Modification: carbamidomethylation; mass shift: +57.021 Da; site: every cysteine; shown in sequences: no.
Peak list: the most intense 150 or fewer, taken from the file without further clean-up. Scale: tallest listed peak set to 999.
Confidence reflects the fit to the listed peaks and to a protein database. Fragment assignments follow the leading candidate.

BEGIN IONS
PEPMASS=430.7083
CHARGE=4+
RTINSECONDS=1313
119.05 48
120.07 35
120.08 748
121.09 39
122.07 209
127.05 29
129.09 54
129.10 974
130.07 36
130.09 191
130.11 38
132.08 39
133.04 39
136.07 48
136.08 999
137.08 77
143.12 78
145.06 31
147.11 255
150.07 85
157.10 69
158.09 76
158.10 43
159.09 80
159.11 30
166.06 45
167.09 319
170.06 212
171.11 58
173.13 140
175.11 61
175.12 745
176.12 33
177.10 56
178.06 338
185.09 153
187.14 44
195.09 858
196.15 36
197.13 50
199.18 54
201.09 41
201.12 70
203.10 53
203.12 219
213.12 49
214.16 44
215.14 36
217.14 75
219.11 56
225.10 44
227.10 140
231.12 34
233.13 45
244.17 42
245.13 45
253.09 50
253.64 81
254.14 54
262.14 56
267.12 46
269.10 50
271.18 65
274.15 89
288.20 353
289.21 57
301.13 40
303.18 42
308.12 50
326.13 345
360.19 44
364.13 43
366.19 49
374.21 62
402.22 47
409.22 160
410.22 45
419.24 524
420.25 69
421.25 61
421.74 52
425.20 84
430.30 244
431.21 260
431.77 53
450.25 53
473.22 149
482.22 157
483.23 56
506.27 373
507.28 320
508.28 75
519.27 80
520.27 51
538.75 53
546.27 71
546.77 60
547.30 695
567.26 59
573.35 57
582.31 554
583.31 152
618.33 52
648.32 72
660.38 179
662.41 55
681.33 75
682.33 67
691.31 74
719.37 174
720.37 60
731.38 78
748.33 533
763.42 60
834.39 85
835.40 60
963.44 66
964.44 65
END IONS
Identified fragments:
175.12,y1
288.20,y2
419.24,y3
582.31,y4
719.37,y5
360.19,y5²⁺
834.39,y6
963.44,y7
546.27,y8²⁺
648.32,y10²⁺
195.09,b2
326.13,b3
425.20,b4
482.22,b5
158.09,y1-NH3
271.18,y2-NH3
402.22,y3-NH3
473.22,y7-H2O²⁺
308.12,b3-H2O
167.09,a2
129.10,internal VG-CO
157.10,internal VG
203.12,internal MV-CO
217.14,internal ML-CO
225.10,internal DH-CO
231.12,internal MV
245.13,internal ML
253.09,internal DH
120.08,imm. F
136.08,imm. Y
121.09,imm. F 13C
130.11,internal VG-CO 13C
137.08,imm. Y 13C
176.12,y1 13C
420.25,y3 13C
546.77,y8²⁺ 13C
583.31,y4 13C
835.40,y6 13C
964.44,y7 13C
Candidate: GHMVGFKEDHYMLR [99%]
PTMs: none
Chemical formula: C76H114N22O20S2
Monoisotopic mass: 1718.8021 Da
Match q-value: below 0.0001
Protein match: Integrin beta-4 (Itgb4, A2A863)
Precursor neutral mass: 1718.804 Da

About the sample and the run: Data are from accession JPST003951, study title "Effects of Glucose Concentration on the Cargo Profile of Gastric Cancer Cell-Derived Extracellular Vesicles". The material is from Mus musculus. Proteolysis: trypsin. MS used: Q Exactive.